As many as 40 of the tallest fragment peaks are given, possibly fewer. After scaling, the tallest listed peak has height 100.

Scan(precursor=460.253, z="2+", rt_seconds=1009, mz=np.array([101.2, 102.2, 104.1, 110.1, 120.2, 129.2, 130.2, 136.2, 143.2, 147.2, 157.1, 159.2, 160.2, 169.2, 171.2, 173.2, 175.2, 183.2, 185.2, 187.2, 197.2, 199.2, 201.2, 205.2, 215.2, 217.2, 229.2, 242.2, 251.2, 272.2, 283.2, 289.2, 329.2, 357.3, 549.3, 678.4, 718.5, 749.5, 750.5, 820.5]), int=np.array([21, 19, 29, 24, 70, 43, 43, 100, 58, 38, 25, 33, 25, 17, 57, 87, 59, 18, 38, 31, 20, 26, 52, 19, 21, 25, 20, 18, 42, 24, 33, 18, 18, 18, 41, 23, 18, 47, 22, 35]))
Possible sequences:
* VAAEFLNR, 99%
Modifications: none
Chemical formula: C41H66N12O12
Monoisotopic mass: 918.4923 Da
Share of listed intensity explained: 36%
Protein match: Aspartate aminotransferase (LOC727622, A0A7M7MV57)
Residues: 113-120
Protein's organism: Apis mellifera
Peaks accounted for:
175.2	y1
289.2	y2
549.3	y4
678.4	y5
749.5	y6
820.5	y7
171.2	b2
242.2	b3
157.1	y1-18
272.2	y2-17
143.2	a2
120.2	imm. F
750.5	y6 13C

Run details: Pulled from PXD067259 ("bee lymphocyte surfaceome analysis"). The sample originates from Apis mellifera. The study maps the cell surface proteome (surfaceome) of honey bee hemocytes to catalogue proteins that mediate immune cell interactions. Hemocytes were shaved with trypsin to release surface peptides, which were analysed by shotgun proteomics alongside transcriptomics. Experimental condition: material: hemocytes; extract: cell-surface tryptic shaving peptides. Peptides were produced with trypsin as the protease. MS instrument: Orbitrap Exploris 240 | fragmentation: HCD. Fragments were measured at unit resolution, so match them within 0.5 m/z.